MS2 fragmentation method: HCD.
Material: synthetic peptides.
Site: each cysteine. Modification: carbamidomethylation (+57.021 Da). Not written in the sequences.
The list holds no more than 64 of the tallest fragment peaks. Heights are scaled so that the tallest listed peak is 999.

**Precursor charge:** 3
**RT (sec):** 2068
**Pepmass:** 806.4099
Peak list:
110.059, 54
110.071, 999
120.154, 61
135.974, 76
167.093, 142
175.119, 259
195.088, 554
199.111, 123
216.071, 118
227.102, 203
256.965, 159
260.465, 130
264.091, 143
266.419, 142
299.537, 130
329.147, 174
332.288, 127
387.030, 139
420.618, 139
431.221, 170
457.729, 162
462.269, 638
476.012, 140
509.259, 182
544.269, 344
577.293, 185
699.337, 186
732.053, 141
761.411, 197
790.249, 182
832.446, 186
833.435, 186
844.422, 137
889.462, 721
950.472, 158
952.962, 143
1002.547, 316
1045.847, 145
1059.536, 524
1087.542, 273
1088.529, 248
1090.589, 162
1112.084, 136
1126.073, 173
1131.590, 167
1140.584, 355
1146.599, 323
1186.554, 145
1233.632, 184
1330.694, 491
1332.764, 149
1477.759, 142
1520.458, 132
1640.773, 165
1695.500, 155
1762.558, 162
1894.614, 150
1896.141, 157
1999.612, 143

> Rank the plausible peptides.
HGSARPGPTPEPSGSLGAALDSSLR
Confidence: very high, 99%

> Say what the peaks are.
y(1) (175.119), y(4) (462.269), y(5) (577.293), y(7) (761.411), y(8) (832.446), y(9) (889.462), y(10) (1002.547), y(12) (1146.599), y(13) (1233.632), y(14) (1330.694), y(23)++ (1112.084), y(24)++ (1140.584), b(2) (195.088), b(5) (509.259), b(9)++ (431.221), b(11) (1087.542), b(11)++ (544.269), y(22)-H2O++ (1059.536), y(24)-H2O++ (1131.590), b(9)-NH3 (844.422), b(15)-H2O++ (699.337), a(2) (167.093), int. PE (227.102), int. PSGS (329.147), immonium H (110.071)